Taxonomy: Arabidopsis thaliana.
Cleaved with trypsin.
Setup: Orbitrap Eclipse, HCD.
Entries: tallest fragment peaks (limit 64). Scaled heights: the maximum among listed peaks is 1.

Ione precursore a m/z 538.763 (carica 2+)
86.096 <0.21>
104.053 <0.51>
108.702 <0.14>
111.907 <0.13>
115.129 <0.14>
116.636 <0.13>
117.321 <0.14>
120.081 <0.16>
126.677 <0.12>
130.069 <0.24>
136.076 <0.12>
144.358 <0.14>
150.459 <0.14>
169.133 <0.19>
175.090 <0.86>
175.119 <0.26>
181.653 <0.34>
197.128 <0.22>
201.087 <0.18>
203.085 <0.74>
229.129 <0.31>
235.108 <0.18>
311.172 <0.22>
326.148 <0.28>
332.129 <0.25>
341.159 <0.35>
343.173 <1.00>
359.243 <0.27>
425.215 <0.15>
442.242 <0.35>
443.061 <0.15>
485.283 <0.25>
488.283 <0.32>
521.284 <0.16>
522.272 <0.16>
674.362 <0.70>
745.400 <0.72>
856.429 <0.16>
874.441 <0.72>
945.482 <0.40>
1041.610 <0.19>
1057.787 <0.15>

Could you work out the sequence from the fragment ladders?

Neutral mass 1075.511 Da (precursor m/z 538.763, 2+).

y series, read from the C-terminus, beginning at water plus a proton (19.018):
y1 175.119: +156.101 = R
y3 359.243: +184.124 = a gap that fits A + L/I (order open)
y4 488.283: +129.040 = E
y5 674.362: +186.079 = W
y6 745.400: +71.038 = A
y7 874.441: +129.041 = E
y8 945.482: +71.041 = A
Mass difference, last y ion to MH+: 131.04 = M

b series (read from the N-terminus; start 1.007, a proton):
b2 203.085: +202.078 = a gap that fits A + M, or C + V, or D + S, or T + T (order open)
b3 332.129: +129.044 = E

Partial sequence: MAEAWE(184.124 Da)R.

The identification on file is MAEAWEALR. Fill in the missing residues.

Gap 184.124 -> AL (184.121)
Whole peptide: calculated 1075.512 Da, measured 1075.511.

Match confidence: 99%
Labelled peaks: [(175.119, "y1"), (359.243, "y3"), (488.283, "y4"), (674.362, "y5"), (745.400, "y6"), (874.441, "y7"), (945.482, "y8"), (203.085, "b2"), (332.129, "b3"), (856.429, "y7-H2O"), (175.090, "a2"), (201.087, "int. AE"), (86.096, "immonium L/I"), (104.053, "immonium M")]